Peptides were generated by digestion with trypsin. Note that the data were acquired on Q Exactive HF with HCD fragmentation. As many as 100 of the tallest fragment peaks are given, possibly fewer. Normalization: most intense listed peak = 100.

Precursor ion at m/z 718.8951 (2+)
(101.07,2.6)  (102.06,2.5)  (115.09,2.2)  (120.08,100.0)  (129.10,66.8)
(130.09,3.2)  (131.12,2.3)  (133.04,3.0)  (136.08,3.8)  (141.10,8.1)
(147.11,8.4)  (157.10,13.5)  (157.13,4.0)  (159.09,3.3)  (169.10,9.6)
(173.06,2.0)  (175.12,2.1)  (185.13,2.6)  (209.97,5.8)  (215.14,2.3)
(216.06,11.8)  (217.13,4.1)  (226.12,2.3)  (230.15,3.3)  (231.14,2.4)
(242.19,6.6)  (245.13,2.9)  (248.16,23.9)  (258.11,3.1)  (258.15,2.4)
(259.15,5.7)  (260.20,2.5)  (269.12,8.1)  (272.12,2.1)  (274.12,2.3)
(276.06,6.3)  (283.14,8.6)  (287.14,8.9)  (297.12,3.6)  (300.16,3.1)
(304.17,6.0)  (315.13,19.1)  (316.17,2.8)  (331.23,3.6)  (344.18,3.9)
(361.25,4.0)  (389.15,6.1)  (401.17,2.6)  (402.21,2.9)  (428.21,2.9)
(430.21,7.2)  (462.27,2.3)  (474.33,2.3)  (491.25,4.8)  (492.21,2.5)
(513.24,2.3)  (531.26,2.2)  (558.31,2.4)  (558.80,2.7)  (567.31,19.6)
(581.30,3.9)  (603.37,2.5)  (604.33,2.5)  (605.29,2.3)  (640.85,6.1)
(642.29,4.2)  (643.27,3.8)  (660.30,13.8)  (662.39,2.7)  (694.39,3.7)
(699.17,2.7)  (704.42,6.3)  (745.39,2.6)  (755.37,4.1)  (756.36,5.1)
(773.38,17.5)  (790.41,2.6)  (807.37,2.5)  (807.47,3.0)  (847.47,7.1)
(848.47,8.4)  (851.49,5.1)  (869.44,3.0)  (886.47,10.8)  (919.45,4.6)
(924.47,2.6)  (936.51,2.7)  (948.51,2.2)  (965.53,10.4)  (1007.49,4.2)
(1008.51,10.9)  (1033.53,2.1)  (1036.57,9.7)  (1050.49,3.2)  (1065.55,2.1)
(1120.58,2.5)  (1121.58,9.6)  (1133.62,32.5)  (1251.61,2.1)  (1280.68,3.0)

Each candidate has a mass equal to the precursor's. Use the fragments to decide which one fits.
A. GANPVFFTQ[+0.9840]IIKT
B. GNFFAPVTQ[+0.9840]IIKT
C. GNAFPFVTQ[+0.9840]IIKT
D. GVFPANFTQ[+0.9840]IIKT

D. b and y ions matched: 6 for A, 5 for B, 5 for C and 14 for D.

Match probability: 99%
Fragment annotation: 120.08 is imm F, 129.10 is a2, 1133.62 is y10, 248.16 is y2, 567.31 is y10²⁺, 660.30 is int PANFTQ[+0.9840], 157.10 is b2, 965.53 is y8, 1036.57 is y9, 169.10 is int PA, 283.14 is int PAN, 141.10 is int PA-CO, 430.21 is int FPAN, 242.19 is int IK, 704.42 is y6, 640.85 is y11²⁺, 304.17 is b3, 851.49 is y7, 491.25 is int FTQ[+0.9840]I, 217.13 is int FP-CO, 361.25 is y3, 344.18 is int TQ[+0.9840]I, 230.15 is y2-H2O, 1280.68 is y11, 245.13 is int FP, 316.17 is int FPA, 558.80 is y10-NH3²⁺, 603.37 is y5, 102.06 is y1-H2O, 492.21 is int NFTQ[+0.9840], 231.14 is y2-NH3, 558.31 is y10-H2O²⁺, 474.33 is y4, 948.51 is y8-NH3, 531.26 is int PANFT